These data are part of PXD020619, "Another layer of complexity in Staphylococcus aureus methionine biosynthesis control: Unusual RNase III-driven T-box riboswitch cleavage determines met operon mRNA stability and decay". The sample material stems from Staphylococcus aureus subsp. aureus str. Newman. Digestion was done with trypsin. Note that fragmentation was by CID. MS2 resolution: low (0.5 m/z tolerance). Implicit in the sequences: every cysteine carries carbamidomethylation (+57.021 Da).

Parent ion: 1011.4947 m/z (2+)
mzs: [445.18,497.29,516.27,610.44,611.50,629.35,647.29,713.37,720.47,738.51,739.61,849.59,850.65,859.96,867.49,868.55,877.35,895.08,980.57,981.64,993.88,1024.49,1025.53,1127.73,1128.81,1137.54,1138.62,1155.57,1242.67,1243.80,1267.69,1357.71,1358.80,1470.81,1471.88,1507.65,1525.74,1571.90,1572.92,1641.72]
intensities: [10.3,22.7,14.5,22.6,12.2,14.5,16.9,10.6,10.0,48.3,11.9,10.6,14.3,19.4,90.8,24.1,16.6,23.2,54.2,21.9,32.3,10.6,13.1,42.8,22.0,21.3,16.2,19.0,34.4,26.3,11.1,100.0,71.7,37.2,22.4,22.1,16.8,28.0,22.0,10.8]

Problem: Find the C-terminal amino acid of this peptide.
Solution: It is lysine (K).

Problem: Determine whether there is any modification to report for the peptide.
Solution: Yes, the peptide carries a heavy SILAC label on K17.

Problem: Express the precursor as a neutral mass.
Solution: 2020.975 Da, calculated as (m/z − 1.00728) × 2.

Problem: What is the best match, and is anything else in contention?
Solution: ESSFTLDDFLEQLDQVK[+8.0142] (secure, 99%)

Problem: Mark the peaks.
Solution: 497.29 -> y4, 610.44 -> y5, 647.29 -> b6-H2O, 720.47 -> y6-H2O, 738.51 -> y6, 739.61 -> y6 isotope, 859.96 -> y14^2, 867.49 -> y7, 868.55 -> y7 isotope, 877.35 -> b8-H2O, 980.57 -> y8, 981.64 -> y8 isotope, 1024.49 -> b9-H2O, 1127.73 -> y9, 1128.81 -> y9 isotope, 1137.54 -> b10-H2O, 1138.62 -> b10-H2O isotope, 1155.57 -> b10, 1242.67 -> y10, 1243.80 -> y10 isotope, 1357.71 -> y11, 1358.80 -> y11 isotope, 1470.81 -> y12, 1471.88 -> y12 isotope, 1507.65 -> b13-H2O, 1525.74 -> b13, 1571.90 -> y13, 1572.92 -> y13 isotope

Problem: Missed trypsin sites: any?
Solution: There are none.